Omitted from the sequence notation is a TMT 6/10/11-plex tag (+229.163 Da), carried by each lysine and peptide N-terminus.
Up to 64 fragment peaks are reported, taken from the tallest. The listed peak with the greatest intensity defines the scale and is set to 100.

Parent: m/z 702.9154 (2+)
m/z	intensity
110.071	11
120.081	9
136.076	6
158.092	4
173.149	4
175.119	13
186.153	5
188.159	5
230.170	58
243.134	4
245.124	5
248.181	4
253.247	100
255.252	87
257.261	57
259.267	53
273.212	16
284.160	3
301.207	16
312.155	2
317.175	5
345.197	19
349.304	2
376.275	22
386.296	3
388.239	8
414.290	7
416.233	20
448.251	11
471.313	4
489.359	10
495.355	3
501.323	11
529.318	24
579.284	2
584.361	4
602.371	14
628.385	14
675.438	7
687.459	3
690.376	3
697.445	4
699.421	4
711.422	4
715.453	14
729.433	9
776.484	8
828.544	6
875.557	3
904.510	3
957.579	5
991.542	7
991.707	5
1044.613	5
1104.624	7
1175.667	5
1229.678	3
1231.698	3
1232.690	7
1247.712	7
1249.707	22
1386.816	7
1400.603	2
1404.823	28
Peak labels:
y1 +R	175.119
y4 +SVS	448.251
y6 +LE	690.376
y8 +TI	904.510
y9 +S	991.542
y10 +I	1104.624
b1 +A	301.207
b2 +I	414.290
b3 +S	501.323
b4 +T	602.371
b5 +I	715.453
b6 +L	828.544
b7 +E	957.579
b8 +S	1044.613
y1-NH3	158.092
y2-NH3	245.124
b4-H2O	584.361
b5-H2O	697.445
a1	273.212
a2	386.296
a5	687.459
prec	1404.823
intact tag	230.170
What it could be:
  AISTILESVSR | 0.99
Calculated monoisotopic mass: 1403.8187 Da
Error: -1.7 ppm
Bond coverage: 9 of 10
Source protein: Secondary alcohol dehydrogenase (SADH2) (KIW84_035731, A0A9D5B2S5)
Position in protein: 618-628
Protein's organism: Pisum sativum
Residues the ladder does not order: V9-S10

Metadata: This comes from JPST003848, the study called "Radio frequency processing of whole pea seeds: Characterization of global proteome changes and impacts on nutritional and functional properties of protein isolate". Source species: Lathyrus oleraceus subsp. oleraceus. Sample details: material: seed protein isolate. The digest was prepared with trypsin. Instrument | Q Exactive.